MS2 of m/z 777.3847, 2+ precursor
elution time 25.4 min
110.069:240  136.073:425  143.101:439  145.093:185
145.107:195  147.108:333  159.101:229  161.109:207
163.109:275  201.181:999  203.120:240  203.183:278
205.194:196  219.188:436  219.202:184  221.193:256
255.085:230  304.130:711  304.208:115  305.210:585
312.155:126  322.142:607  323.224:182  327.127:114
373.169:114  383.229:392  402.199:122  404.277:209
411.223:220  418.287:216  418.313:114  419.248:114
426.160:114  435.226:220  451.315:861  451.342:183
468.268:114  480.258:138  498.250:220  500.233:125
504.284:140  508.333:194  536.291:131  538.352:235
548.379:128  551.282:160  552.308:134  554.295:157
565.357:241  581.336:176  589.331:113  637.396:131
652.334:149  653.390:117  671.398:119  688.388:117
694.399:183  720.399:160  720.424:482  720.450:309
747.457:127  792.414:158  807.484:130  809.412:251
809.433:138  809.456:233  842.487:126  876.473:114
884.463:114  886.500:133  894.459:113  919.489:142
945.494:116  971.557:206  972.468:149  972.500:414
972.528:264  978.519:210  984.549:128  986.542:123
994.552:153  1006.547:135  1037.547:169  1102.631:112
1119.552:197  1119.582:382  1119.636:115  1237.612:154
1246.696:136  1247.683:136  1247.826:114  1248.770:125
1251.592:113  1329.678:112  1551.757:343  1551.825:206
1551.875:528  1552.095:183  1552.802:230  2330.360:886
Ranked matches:
- SSFLFYDENK(+304.21) (confidence 99%)
Mods: an iTRAQ 8-plex tag on K10; Elemental formula: C65[13C]7H104N15[15N]O22; Cleavages seen: 7 of 9; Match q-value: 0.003; Neutral mass: 1552.755 Da; Stretches of unproven order: S1-F3
Peak identities: 451.315 [y1+] | 565.357 [y2+] | 694.399 [y3+] | 809.433 [y4+] | 972.500 [y5+] | 1119.552 [y6+] | 322.142 [b3+] | 435.226 [b4+] | 792.414 [y4-NH3+] | 551.282 [y6-H2O++] | 304.130 [b3-H2O+] | 136.073 [imm(Y)] | 305.210 [whole tag]

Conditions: The sample material stems from Arachis hypogaea. Sample conditions: run type: fraction series; material: shell; extract: high-pH reversed-phase peptide fraction; itraq channels: mixed treatment conditions. Digestion enzyme: trypsin. Instrument: TripleTOF 5600.